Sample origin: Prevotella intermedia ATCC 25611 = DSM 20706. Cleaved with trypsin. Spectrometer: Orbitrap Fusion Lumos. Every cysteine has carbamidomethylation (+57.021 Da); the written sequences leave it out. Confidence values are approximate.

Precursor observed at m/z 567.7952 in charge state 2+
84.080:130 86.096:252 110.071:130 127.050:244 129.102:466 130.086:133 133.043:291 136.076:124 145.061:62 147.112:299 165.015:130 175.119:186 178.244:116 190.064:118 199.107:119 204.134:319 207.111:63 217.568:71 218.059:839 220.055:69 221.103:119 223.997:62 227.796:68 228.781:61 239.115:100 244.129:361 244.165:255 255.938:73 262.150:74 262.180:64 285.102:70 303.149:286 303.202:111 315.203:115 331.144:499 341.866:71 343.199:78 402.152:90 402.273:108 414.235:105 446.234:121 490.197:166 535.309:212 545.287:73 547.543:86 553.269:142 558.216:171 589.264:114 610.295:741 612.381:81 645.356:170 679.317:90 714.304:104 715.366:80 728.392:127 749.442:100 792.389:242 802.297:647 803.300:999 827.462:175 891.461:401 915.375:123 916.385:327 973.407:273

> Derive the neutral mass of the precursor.
1133.576 Da, the result of (m/z minus 1.00728) times 2.

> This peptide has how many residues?
Number of residues: 11.

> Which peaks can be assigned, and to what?
84.080 imm. K-NH3, 127.050 b2-H2O, 129.102 y1-H2O, 130.086 y1-NH3, 145.061 b2, 147.112 y1, 204.134 y2, 244.129 b3, 303.202 y3, 315.203 a4, 343.199 b4, 402.273 y4, 414.235 y8-CH4SO^2, 446.234 y8^2, 490.197 int(VM(ox)EN), 645.356 y6, 728.392 y7-CH4SO, 792.389 y7, 827.462 y8-CH4SO, 891.461 y8

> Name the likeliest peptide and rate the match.
SGVVM(ox)ENVVGK
Probability: 99%

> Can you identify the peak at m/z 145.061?
m/z 145.061: b2, the first 2 residues (SG), charge 1+.